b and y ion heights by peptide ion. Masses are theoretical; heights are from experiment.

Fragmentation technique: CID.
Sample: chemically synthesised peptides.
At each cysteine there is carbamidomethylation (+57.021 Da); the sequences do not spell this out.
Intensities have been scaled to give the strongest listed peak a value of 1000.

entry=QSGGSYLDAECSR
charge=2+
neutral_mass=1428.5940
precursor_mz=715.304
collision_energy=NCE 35
#mz, int, Annotation
737.2883, 1000, y6
850.3723, 777, y7
622.2614, 527, y5
551.2242, 434, y4
422.1816, 362, y3
1013.4357, 313, y8
1214.5106, 145, y11
693.3203, 144, b7
651.2750, 136, y12++
808.3472, 115, b8
1100.4677, 94, y9
607.7590, 79, y11++
550.7375, 70, y9++
262.1510, 60, y2
879.3843, 53, b9
1157.4891, 53, y10
1008.4269, 52, b10
580.2361, 46, b6
1168.4575, 32, b11
330.1408, 27, b4
1255.4895, 24, b12
417.1729, 22, b5
579.2482, 18, y10++
273.1194, 12, b3
216.0979, 8, b2
507.2215, 7, y8++
1301.5426, 2, y12
369.1478, 2, y6++
//

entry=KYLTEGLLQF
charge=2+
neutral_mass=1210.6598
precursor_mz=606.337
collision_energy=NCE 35
#mz, int, Annotation
523.7977, 1000, b9++
918.5295, 927, b8
805.4454, 737, b7
1046.5880, 529, b9
405.2496, 314, b3
807.4247, 309, y7
294.1448, 309, y2
635.3399, 272, b5
459.7684, 270, b8++
407.2289, 264, y3
506.2973, 248, b4
577.3344, 168, y5
706.3770, 113, y6
692.3614, 51, b6
920.5088, 51, y8
403.2263, 39, b7++
520.3130, 36, y4
292.1656, 27, b2
1083.5721, 7, y9
//

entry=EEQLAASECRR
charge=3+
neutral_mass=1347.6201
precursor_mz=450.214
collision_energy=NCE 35
#mz, int, Annotation
425.2034, 1000, y7++
389.6849, 639, y6++
354.1663, 278, y5++
545.7747, 163, y9++
246.1290, 17, y3++
259.0925, 14, b2
310.6503, 14, y4++
610.2960, 12, y10++
500.2351, 5, b4
175.1190, 3, y1
491.2507, 3, y3
166.1137, 2, y2++
331.2201, 2, y2
387.1510, 2, b3
620.2933, 1, y4
858.3840, 1, b8
729.3414, 1, b7
//

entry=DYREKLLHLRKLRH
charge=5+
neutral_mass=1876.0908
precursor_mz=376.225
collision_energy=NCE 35
#mz, int, Annotation
411.7747, 1000, y6++
355.2326, 702, y5++
358.2332, 666, y8+++
320.5385, 467, y7+++
403.2138, 351, b6++
352.5259, 330, b8+++
346.6718, 322, b5++
156.0768, 312, y1
480.3041, 290, y7++
536.8461, 281, y8++
528.2853, 168, b8++
438.6262, 139, y10+++
274.8522, 126, y6+++
312.1779, 122, y2
390.2206, 119, b9+++
564.2413, 99, b4
425.2619, 96, y3
435.1987, 85, b3
481.6404, 84, y11+++
459.7558, 78, b7++
213.1346, 75, y3++
484.9526, 66, b11+++
692.3362, 60, b5
306.8396, 59, b7+++
593.3882, 51, y9++
533.6741, 45, y12+++
269.1450, 44, b6+++
522.6473, 41, b12+++
553.3569, 32, y4
279.0975, 27, b2
277.1821, 26, y4++
185.1238, 26, y4+++
218.1030, 18, b3++
588.0286, 17, y13+++
657.4357, 11, y10++
237.1575, 10, y5+++
805.4203, 8, b6
721.9570, 5, y11++
142.4255, 5, y3+++
709.4580, 2, y5
//

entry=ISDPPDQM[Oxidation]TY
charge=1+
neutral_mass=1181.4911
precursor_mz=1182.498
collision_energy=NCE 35
#mz, int, Annotation
867.3553, 1000, y7
982.3823, 233, y8
1001.4244, 151, b9
900.3768, 131, b8
753.3414, 102, b7
770.3026, 53, y6
558.2228, 24, y4
1069.4143, 11, y9
625.2828, 8, b6
510.2558, 2, b5
430.1642, 1, y3
673.2498, 1, y5
413.2031, 1, b4
//

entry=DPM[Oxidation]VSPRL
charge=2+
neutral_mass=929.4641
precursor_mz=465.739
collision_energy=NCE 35
#mz, int, Annotation
408.2258, 1000, y7++
472.2878, 752, y4
359.6995, 616, y6++
360.1224, 616, b3
571.3562, 334, y5
459.1908, 284, b4
385.2558, 224, y3
400.1920, 186, b7++
546.2228, 114, b5
718.3916, 112, y6
213.0870, 30, b2
799.3767, 27, b7
288.2030, 23, y2
132.1019, 2, y1
643.2756, 1, b6
815.4444, 1, y7
//

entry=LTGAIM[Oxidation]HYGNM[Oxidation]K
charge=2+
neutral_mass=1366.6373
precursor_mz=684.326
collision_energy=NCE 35
#mz, int, Annotation
577.2601, 1000, y10++
628.2759, 908, y5
912.3702, 533, y7
765.3348, 475, y6
465.2126, 303, y4
903.4393, 260, b8
1025.4543, 232, y8
740.3760, 218, b7
343.1976, 215, b4
1153.5128, 147, y10
456.2816, 142, b5
456.6888, 142, y7++
513.2308, 126, y8++
611.2732, 123, b11++
603.3171, 113, b6
548.7493, 108, y9++
1074.5037, 98, b10
960.4608, 90, b9
1221.5391, 82, b11
408.1911, 76, y3
294.1482, 61, y2
537.7555, 38, b10++
215.1390, 31, b2
272.1605, 27, b3
383.1711, 25, y6++
1096.4915, 20, y9
370.6916, 6, b7++
1254.5605, 5, y11
452.2233, 1, b8++
//

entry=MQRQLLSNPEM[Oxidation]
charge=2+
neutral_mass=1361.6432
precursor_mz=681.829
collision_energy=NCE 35
#mz, int, Annotation
971.5091, 1000, b8
392.1486, 943, y3
770.4341, 645, b6
593.2236, 307, y5
857.4662, 302, b7
506.1915, 233, y4
657.3501, 218, b5
599.3058, 171, b10++
706.3076, 140, y6
1197.6045, 124, b10
544.2661, 57, b4
819.3917, 45, y7
1103.5514, 40, y9
416.2075, 38, b3
534.7845, 29, b9++
947.4503, 28, y8
295.0958, 23, y2
616.3086, 21, y10++
260.1064, 13, b2
486.2582, 11, b8++
1068.5619, 9, b9
429.2367, 3, b7++
329.1787, 3, b5++
552.2793, 3, y9++
1231.6100, 1, y10
//

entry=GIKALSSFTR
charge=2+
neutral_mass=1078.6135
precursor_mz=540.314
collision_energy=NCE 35
#mz, int, Annotation
455.2613, 1000, y8++
781.4203, 819, y7
710.3832, 618, y6
597.2991, 477, y5
370.2449, 218, b4
483.3289, 183, b5
510.2671, 162, y4
511.8033, 156, y9++
909.5153, 98, y8
423.2350, 84, y3
570.3610, 62, b6
299.1532, 32, y5++
299.2078, 32, b3
276.1666, 25, y2
657.3930, 21, b7
905.5091, 15, b9
175.1190, 14, y1
804.4614, 14, b8
242.1681, 10, b5++
171.1128, 9, b2
329.2001, 7, b7++
402.7343, 7, b8++
453.2582, 4, b9++
391.2138, 2, y7++
1022.5993, 1, y9
//

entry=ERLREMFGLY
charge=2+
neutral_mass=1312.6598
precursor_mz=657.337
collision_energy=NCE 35
#mz, int, Annotation
592.8159, 1000, y9++
566.8002, 562, b9++
510.2582, 194, b8++
1028.5233, 99, y8
555.3362, 82, b4
630.2956, 63, y5
342.6930, 52, b5++
286.1510, 35, b2
481.7475, 35, b7++
458.2233, 33, y7++
295.1652, 33, y2
684.3787, 31, b5
408.2133, 31, b6++
915.4393, 27, y7
499.2551, 25, y4
399.2350, 24, b3
1019.5091, 17, b8
1132.5931, 16, b9
352.1867, 12, y3
815.4193, 11, b6
759.3382, 5, y6
962.4877, 4, b7
//